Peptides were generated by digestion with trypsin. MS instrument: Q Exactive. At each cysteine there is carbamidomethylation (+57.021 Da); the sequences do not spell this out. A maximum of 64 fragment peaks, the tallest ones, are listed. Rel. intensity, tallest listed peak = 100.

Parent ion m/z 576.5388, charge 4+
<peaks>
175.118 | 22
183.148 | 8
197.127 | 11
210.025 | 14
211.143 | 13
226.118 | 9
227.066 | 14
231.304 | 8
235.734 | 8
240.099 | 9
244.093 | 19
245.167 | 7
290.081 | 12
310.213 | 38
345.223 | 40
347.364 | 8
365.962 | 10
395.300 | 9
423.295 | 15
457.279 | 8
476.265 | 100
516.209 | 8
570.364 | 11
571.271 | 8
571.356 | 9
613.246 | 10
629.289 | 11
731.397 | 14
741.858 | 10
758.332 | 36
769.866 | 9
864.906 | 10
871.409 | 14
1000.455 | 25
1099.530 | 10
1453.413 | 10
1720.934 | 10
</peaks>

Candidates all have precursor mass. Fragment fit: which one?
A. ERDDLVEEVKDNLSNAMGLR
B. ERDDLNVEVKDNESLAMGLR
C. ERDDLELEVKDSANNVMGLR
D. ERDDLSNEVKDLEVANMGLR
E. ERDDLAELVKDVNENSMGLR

C. The b and y ions that match come to 5 for A, 5 for B, 10 for C, 5 for D and 5 for E.

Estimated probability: 0.99
Fragment assignments: 175.118 = y1 | 345.223 = y3 | 476.265 = y4 | 516.209 = b4 | 629.289 = b5 | 741.858 = b13-H2O 2+ | 758.332 = b6 | 864.906 = b15 2+ | 871.409 = b7 | 1000.455 = b8 | 1099.530 = b9